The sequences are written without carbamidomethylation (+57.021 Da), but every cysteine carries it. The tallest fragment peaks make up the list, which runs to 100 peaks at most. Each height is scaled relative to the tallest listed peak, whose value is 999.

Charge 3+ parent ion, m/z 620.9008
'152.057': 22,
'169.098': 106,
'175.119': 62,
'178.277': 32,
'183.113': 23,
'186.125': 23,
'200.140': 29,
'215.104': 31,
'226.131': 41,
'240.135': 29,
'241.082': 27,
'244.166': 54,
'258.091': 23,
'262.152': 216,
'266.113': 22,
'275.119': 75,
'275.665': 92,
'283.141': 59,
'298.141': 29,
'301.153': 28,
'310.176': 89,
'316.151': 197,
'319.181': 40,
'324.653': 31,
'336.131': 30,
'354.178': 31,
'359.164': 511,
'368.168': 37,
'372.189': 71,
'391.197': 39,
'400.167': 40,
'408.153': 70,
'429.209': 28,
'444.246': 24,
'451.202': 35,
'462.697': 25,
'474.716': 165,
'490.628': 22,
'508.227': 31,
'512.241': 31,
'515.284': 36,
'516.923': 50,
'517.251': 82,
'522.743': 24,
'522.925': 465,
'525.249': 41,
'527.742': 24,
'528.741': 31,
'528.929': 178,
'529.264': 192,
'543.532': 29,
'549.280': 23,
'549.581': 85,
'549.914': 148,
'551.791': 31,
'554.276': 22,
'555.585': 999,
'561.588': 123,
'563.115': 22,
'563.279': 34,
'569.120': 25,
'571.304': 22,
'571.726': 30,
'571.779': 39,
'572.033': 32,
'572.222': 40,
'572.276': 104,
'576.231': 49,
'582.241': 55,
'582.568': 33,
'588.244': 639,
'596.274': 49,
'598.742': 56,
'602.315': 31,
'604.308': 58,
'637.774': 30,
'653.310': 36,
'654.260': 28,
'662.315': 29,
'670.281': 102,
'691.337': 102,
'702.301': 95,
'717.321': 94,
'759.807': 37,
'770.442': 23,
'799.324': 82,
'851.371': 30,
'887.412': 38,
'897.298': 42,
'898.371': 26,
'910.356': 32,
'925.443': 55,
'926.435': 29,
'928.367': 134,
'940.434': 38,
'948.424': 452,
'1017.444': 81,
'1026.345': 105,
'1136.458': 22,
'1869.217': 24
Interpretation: RS[Phospho]RS[Phospho]VS[Phospho]PCSNVESR - very high
Elemental formula: C62H112N25O33P3S
Share of listed intensity explained: 30%
Bond coverage: 7 of 13
Stretches of unproven order: R1-S6, N10-V11
Peak identities: 175.119: y1, 226.131: b2-H3PO4, 262.152: y2, 275.119: b4-H3PO4^2, 283.141: int(SNV-H2O), 298.141: int(VES-H2O), 301.153: int(SNV), 316.151: int(VES), 324.653: b5-H3PO4^2, 391.197: y3, 408.153: b6-H3PO4^2, 474.716: y8^2, 588.244: p-H3PO4^3, 598.742: y10-H2O^2, 604.308: y5, 691.337: y6, 851.371: y7, 948.424: y8, 1017.444: y9-H3PO4

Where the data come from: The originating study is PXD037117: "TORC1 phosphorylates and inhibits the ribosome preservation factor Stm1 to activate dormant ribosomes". Species listed for the study: Saccharomyces cerevisiae and Homo sapiens. Sample conditions: extract: phosphopeptides (Fe(III)-IMAC enrichment). What were the spectra measured on? Orbitrap Fusion Lumos.